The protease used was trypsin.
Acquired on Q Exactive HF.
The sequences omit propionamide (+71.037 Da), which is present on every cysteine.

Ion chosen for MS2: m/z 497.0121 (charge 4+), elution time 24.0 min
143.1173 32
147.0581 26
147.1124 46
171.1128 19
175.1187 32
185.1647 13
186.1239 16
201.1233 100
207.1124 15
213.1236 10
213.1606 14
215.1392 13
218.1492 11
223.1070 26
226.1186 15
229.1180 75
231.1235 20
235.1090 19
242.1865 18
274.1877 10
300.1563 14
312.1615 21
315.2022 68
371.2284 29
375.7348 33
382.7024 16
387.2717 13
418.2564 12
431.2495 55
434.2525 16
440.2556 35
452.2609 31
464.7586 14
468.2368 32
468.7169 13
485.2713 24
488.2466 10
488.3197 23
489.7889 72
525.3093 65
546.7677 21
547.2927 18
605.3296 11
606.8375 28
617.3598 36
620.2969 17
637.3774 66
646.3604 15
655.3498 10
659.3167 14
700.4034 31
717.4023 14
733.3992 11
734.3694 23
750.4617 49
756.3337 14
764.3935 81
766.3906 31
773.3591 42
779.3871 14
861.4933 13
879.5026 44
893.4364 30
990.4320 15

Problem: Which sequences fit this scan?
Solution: {"KLENCNYAVELGKHPAK": "confident, 99%"}

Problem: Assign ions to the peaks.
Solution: 147.1124 [y1], 218.1492 [y2], 315.2022 [y3], 452.2609 [y4], 637.3774 [y6], 750.4617 [y7], 375.7348 [y7(2+)], 879.5026 [y8], 440.2556 [y8(2+)], 489.7889 [y9(2+)], 525.3093 [y10(2+)], 606.8375 [y11(2+)], 242.1865 [b2], 371.2284 [b3], 485.2713 [b4], 659.3167 [b5], 773.3591 [b6], 468.7169 [b7(2+)], 201.1233 [y2-17], 434.2525 [y4-18], 861.4933 [y8-18], 431.2495 [y8-18(2+)], 655.3498 [y12-17(2+)], 756.3337 [b6-17], 990.4320 [b8-17], 143.1173 [internal AV-28], 171.1128 [internal AV], 186.1239 [internal GK], 207.1124 [internal YA-28], 229.1180 [internal VE], 235.1090 [internal YA], 300.1563 [internal AVE]

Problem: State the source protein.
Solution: Plastin-3 (PLS3, A7E3Q8), residues 459 to 475.